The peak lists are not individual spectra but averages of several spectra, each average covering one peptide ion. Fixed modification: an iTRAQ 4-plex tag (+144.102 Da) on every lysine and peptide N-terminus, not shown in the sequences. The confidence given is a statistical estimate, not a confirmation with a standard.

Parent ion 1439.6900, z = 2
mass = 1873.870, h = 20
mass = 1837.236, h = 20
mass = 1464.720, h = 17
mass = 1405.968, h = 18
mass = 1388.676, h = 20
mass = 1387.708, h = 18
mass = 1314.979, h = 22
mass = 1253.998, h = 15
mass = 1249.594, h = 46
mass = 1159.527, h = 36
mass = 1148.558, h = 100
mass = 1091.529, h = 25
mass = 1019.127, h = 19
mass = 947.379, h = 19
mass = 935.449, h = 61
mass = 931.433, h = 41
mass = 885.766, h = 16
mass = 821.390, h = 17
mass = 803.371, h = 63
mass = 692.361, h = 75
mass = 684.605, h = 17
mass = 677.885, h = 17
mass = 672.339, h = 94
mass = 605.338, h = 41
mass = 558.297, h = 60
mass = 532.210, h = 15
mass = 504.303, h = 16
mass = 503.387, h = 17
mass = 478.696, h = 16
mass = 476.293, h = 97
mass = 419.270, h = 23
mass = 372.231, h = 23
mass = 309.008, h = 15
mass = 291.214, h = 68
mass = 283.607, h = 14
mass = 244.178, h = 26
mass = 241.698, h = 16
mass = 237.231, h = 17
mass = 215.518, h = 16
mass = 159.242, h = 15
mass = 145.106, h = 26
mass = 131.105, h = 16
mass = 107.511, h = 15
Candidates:
1) VQGENMQNNVEEITGGVNESEGQK [99%]
Modifications: only the fixed ones; Calculated mass: 2877.3654 Da; Order taken from the database: G3-E4, V10-I13, G16-V17
Ion assignments: y10 1148.558, y3 476.293, b5 672.339, y5 692.361, y1 291.214, b6 803.371, y7 935.449, b4 558.297, y11 1249.594, y4 605.338, b7 931.433, b9 1159.527, whole tag 145.106, b1 244.178, y9 1091.529, b2 372.231, y2 419.270, y6 821.390

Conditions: The sample was sourced from Plasmodium falciparum. Fragmented by HCD.